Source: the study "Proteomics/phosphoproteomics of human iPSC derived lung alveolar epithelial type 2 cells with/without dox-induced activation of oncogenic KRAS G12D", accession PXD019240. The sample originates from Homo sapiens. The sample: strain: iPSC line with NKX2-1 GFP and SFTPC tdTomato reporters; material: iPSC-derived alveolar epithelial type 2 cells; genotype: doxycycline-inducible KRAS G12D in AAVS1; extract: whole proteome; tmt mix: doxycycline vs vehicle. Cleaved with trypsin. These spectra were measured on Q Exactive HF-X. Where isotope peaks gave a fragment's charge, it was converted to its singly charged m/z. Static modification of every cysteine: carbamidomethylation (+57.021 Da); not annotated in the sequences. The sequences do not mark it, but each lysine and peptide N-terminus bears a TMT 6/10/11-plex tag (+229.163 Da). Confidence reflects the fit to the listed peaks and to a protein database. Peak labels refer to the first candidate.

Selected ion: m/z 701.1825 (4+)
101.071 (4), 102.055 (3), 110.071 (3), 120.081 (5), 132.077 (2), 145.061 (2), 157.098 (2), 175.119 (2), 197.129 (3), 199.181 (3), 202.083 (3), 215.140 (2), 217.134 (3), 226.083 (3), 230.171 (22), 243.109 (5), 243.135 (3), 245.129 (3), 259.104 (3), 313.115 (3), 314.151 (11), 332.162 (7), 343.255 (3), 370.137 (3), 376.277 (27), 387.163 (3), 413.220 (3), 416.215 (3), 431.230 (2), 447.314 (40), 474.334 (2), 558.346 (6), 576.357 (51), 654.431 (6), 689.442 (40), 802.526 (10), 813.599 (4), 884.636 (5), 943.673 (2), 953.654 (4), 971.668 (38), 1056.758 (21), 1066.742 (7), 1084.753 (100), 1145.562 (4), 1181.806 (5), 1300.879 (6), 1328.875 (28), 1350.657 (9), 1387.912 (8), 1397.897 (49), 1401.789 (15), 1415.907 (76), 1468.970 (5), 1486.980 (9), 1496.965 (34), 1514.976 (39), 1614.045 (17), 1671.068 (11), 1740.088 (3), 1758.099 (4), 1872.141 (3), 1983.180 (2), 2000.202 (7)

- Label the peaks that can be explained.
  y1 = 376.277 | y2 = 447.314 | y3 = 576.357 | y4 = 689.442 | y5 = 802.526 | b1 = 343.255 | b3 = 813.599 | b4 = 884.636 | b5 = 971.668 | b6 = 1084.753 | b7 = 1181.806 | b8 = 1328.875 | b9 = 1415.907 | b10 = 1514.976 | b11 = 1614.045 | b12 = 1671.068 | b13 = 1758.099 | b14 = 1872.141 | b15 = 2000.202 | y3-H2O = 558.346 | b5-H2O = 953.654 | b6-H2O = 1066.742 | b9-H2O = 1397.897 | b10-H2O = 1496.965 | b13-H2O = 1740.088 | b15-NH3 = 1983.180 | a5 = 943.673 | a6 = 1056.758 | a8 = 1300.879 | a9 = 1387.912 | a10 = 1486.980 | internal GS = 145.061 | internal VG = 157.098 | internal SN = 202.083 | internal IE-CO = 215.140 | internal PF-CO = 217.134 | internal NQ = 243.109 | internal IE = 243.135 | internal PF = 245.129 | internal GSN = 259.104 | internal PFS-H2O = 314.151 | internal PFS = 332.162 | internal GSNQ = 387.163 | internal PFSV = 431.230 | imm(Q) = 101.071 | imm(E) = 102.055 | imm(F) = 120.081 | tag ion = 230.171

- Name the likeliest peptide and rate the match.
  LLKASIPFSVVGSNQLIEAK
Estimated probability: 99%

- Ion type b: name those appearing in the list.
  b1, b3, b4, b5, b6, b7, b8, b9, b10, b11, b12, b13, b14 and b15.

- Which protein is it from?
  Septin-2 (SEPTIN2, Q15019), residues 230 to 249.

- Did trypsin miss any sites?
  Missed sites: 1, after K3.